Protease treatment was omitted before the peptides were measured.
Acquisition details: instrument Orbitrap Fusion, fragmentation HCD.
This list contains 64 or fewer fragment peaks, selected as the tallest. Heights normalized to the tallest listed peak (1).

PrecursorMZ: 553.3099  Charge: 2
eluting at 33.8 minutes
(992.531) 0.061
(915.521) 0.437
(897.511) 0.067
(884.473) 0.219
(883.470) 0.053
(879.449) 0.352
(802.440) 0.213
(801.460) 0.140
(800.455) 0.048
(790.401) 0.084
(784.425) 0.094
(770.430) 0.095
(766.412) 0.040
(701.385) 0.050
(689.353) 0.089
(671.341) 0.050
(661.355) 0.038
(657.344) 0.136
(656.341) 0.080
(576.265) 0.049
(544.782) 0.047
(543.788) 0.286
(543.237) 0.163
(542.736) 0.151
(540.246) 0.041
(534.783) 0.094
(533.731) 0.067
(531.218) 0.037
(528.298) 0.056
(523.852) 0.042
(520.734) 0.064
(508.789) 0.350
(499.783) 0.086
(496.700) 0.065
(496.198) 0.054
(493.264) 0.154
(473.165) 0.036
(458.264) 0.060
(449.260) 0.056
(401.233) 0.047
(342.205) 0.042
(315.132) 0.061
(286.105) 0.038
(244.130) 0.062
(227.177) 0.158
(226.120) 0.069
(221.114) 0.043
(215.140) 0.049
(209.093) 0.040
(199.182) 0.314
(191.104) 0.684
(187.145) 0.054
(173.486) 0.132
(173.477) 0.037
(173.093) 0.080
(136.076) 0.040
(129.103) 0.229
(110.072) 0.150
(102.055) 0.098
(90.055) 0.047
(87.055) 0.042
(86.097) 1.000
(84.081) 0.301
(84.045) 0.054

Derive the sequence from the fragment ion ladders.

Charge 2+ and m/z 553.3099 put the neutral mass of the precursor at 1104.605 Da.

y ladder (C-terminus first), start = water + proton (19.018):
y1 90.055: +71.037 = A
y2 191.104: +101.049 = T
y(n) 879.449: +688.345 = an unassigned stretch
y(n) 992.531: +113.082 = L/I
Between the last y ion and the whole peptide (MH+): 113.08 = L/I

Here is the b series, read from the N-terminus and starting from a proton (1.007):
b2 227.177: +226.170 = perhaps L/I + L/I
b3 342.205: +115.028 = D
b(n) 701.385: +359.180 = an unassigned stretch
b(n) 802.440: +101.055 = T
b(n) 915.521: +113.081 = L/I
From the last b ion up to MH+ less water: 172.08 = maybe A + T; order not shown

Putting the steps together: LLD<gap 359.180>TLTA. This is not a full sequence. Mass does not tell L from I, so L stands for either.

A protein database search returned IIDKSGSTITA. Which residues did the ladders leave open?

359.180 Da is KSGS, whose residues add up to 359.180.
The whole peptide comes to 1104.603 Da, against 1104.605 measured.

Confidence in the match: 99%
Fragment ions: 86.097 immonium L/I; 191.104 y2; 915.521 b9; 879.449 y9; 508.789 b10²⁺; 199.182 a2; 84.081 immonium K-NH3; 802.440 b8; 227.177 b2; 784.425 b8-H2O; 499.783 b10-H2O²⁺; 173.093 y2-H2O; 897.511 b9-H2O; 244.130 internal DK; 992.531 y10; 458.264 b9²⁺; 449.260 b9-H2O²⁺; 187.145 internal TI-CO; 701.385 b7; 215.140 internal TI; 90.055 y1; 342.205 b3